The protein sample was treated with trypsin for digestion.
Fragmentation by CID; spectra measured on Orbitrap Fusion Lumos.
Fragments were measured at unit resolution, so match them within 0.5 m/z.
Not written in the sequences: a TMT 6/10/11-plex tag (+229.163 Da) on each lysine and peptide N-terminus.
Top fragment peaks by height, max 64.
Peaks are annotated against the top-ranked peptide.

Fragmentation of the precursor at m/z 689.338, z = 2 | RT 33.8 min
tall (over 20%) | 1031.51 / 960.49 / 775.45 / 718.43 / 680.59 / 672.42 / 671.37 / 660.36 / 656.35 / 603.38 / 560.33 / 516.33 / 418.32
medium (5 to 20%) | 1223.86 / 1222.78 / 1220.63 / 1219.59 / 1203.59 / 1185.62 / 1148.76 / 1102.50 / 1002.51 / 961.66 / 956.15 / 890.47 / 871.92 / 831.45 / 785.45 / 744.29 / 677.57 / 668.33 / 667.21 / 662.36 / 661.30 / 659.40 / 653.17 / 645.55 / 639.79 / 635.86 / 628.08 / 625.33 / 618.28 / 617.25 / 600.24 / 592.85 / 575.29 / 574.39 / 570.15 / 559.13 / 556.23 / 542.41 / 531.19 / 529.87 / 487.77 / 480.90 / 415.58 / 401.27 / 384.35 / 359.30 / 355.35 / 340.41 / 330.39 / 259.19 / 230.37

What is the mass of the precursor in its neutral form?
The value is 1376.661 Da, the product of (m/z − 1.00728) and 2.

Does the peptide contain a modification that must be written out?
None to report.

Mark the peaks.
* 418.32 = y4+
* 660.36 = y6+ +IE
* 775.45 = y7+ +D
* 890.47 = y8+ +D
* 359.30 = b1+ +E
* 603.38 = b3+ +ED
* 718.43 = b4+ +D
* 831.45 = b5+ +I
* 960.49 = b6+ +E
* 1031.51 = b7+ +A
* 1102.50 = b8+ +A
* 1203.59 = b9+ +T
* 259.19 = y2-NH3+
* 401.27 = y4-NH3+
* 1002.51 = y9-NH3+
* 1185.62 = b9-H2O+
* 575.29 = a3+
* 680.59 = precursor-H2O++
* 661.30 = y6+ iso1
* 961.66 = b6+ iso1

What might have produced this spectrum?
  EEDDIEAATR [0.99]